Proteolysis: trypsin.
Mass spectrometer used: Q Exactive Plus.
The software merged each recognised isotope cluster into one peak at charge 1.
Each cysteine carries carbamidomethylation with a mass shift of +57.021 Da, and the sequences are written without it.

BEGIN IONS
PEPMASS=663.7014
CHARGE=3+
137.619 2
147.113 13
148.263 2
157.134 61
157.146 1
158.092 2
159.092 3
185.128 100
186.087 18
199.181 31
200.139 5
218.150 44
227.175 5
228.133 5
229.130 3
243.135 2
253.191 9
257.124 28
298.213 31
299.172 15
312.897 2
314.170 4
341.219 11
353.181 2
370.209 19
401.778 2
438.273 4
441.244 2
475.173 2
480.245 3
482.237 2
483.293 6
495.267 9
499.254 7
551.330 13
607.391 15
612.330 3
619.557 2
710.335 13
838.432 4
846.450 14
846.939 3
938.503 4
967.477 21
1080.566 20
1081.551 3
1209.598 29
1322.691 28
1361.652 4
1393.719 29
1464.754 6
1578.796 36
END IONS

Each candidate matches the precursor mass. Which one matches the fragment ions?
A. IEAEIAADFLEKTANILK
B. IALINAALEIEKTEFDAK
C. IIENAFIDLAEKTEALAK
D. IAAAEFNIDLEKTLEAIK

B fits best. b and y ion matches: 4 for A, 16 for B, 4 for C and 3 for D.

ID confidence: very high
Labelled peaks: 147.11 is y1; 157.13 is a2; 158.09 is int. NA-CO; 185.13 is b2; 186.09 is int. NA; 199.18 is int. LI-CO; 200.14 is y2-H2O; 218.15 is y2; 227.18 is int. LI; 228.13 is int. IN; 243.14 is int. LE; 257.12 is int. NAA; 298.21 is b3; 299.17 is int. INA; 314.17 is int. ALE; 341.22 is int. LIN; 370.21 is int. INAA; 480.25 is y4; 710.34 is y6; 838.43 is y7; 846.45 is y15²⁺; 938.50 is y17²⁺; 967.48 is y8; 1080.57 is y9; 1209.60 is y10; 1322.69 is y11; 1393.72 is y12; 1464.75 is y13; 1578.80 is y14